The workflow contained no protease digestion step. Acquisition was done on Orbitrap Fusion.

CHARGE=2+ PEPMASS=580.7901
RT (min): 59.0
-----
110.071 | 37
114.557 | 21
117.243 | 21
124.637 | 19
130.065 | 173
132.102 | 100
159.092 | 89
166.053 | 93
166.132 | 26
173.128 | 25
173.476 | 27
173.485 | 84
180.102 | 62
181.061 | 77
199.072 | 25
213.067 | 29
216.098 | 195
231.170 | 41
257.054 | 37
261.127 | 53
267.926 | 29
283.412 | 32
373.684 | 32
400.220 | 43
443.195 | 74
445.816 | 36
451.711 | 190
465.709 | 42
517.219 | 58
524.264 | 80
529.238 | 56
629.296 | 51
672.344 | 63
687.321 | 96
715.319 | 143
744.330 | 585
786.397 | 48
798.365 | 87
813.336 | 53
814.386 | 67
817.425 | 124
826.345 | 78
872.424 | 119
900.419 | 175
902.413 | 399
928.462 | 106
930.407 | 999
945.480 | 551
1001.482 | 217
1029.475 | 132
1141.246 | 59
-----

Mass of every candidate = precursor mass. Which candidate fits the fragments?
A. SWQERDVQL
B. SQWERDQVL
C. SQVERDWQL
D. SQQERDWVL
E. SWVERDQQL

Option D.

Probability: 99%
Fragment annotation: 132.10 is y1+; 159.09 is Imm-W; 199.07 is b2-NH3+; 216.10 is b2+; 231.17 is y2+; 465.71 is b7++; 529.24 is int. QERD; 629.30 is b5+; 744.33 is b6+; 817.43 is y6+; 902.41 is a7+; 928.46 is y7-NH3+; 930.41 is b7+; 945.48 is y7+; 1001.48 is a8+; 1029.48 is b8+